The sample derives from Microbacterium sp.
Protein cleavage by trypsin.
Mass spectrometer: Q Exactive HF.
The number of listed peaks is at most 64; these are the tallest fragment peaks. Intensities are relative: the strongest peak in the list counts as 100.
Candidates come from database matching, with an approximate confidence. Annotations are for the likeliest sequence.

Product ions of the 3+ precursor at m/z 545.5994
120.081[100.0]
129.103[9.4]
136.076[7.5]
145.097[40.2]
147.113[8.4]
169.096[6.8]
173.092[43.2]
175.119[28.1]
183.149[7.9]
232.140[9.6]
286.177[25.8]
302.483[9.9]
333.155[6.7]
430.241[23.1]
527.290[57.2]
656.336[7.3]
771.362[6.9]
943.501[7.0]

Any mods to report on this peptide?
Yes, it is modified: oxidation on M8.

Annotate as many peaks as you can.
| m/z | ion |
|---|---|
| 175.119 | y1 +R |
| 430.241 | y4 +PGT |
| 527.290 | y5 +P |
| 656.336 | y6 +E |
| 771.362 | y7 +D |
| 173.092 | b2 +TA |
| 286.177 | b3 +L |
| 145.097 | a2 |
| 333.155 | internal FGQ |
| 120.081 | immonium F |

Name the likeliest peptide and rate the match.
TALVFGQM(ox)DEPPGTR
Estimated confidence: almost certain, 99%

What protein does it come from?
ATP synthase subunit beta (atpD, A0A4Y3QHD2, Microbacterium testaceum), residues 219 to 233 (not unique: other genes encoding it, 1).

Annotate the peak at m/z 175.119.
m/z 175.119 is labelled y1, which refers to the last residue (R), charge 1+.

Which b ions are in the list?
b2 and b3.

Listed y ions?
y1, y4, y5, y6 and y7.